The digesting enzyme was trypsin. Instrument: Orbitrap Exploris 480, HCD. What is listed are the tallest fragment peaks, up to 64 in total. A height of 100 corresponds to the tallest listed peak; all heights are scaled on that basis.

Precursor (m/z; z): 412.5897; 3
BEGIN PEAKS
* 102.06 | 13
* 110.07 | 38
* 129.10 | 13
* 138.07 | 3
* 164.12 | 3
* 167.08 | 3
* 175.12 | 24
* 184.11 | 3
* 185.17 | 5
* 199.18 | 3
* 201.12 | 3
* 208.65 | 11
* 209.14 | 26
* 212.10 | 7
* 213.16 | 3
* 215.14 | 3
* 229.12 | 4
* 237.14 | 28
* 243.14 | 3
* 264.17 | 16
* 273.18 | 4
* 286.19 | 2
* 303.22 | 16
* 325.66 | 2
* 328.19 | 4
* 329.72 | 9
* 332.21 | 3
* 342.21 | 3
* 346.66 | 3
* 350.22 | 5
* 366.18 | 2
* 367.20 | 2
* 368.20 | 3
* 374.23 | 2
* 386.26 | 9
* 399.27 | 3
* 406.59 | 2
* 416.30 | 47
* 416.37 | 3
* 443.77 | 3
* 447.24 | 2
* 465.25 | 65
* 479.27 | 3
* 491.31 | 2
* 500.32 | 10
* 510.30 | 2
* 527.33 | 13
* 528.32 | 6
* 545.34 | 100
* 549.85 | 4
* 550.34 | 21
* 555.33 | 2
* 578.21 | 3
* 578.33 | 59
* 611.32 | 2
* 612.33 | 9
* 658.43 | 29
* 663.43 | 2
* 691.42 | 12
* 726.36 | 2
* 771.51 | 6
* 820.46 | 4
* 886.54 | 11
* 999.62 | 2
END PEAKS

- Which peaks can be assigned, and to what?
  y1 +R 175.12
y2 +K 303.22
y3 +L 416.30
y3(2+) 208.65
y4 +E 545.34
y4(2+) 273.18
y5 +L 658.43
y5(2+) 329.72
y6 +L 771.51
y6(2+) 386.26
y7 +D 886.54
y7(2+) 443.77
y8 +L 999.62
y8(2+) 500.32
y9(2+) +V 549.85
b2 +HV 237.14
b3 +L 350.22
b4 +D 465.25
b5 +L 578.33
b6 +L 691.42
b7 +E 820.46
y2-NH3 286.19
y3-NH3 399.27
y4-H2O 527.33
y4-H2O(2+) 264.17
y8-H2O(2+) 491.31
b3-H2O 332.21
b4-H2O 447.24
a2 209.14
a5 550.34
a6 663.43
precursor-H2O(3+) 406.59
int VL-CO 185.17
int LD-CO 201.12
int VL 213.16
int LE-CO 215.14
int LD 229.12
int LE 243.14
int VLD 328.19
int LDL 342.21
Imm-E 102.06
Imm-H 110.07

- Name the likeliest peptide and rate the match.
  HVLDLLELKR
Estimated probability: 99%
Could also be: none found

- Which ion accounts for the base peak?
  The peak at m/z 545.34 is y4: the last 4 residues (ELKR), charge 1+.